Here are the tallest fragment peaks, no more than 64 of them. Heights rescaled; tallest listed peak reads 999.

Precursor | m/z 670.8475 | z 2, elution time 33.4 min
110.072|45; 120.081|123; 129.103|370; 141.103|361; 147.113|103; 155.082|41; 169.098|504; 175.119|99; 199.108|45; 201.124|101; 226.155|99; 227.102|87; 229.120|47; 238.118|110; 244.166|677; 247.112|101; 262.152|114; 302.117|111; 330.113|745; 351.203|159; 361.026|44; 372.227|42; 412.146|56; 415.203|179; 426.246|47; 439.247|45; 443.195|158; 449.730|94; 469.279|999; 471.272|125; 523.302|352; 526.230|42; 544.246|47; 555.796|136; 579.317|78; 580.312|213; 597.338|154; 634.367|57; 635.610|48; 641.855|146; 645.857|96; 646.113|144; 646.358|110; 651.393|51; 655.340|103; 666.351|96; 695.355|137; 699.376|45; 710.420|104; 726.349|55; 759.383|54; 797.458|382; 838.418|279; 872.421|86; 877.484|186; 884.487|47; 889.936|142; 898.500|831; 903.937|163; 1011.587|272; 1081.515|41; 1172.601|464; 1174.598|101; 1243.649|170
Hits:
1) PAC(cam)ITSIQPGAPK with an M+1 precursor [very likely, 90%]
Modifications: carbamidomethylation on C3 | Bonds covered: 10 of 12 | From protein: Serine/threonine-protein kinase PAK 4 (PAK4, O96013) | Neutral mass: 1339.680 Da (M+1 peak) | Order taken from the database: P1-A2, G10-A11
Labelled peaks: y1-H2O (129.103) | a2 (141.103) | y1 (147.113) | internal-PG (155.082) | b2 (169.098) | internal-SI (201.124) | y2-H2O (226.155) | y2 (244.166) | y4 (372.227) | y5 (469.279) | y6-NH3 (580.312) | y6 (597.338) | y7 (710.420) | y8 (797.458) | y9 (898.500) | y10 (1011.587)

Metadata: Taxon: Homo sapiens. Precursors were fragmented using HCD.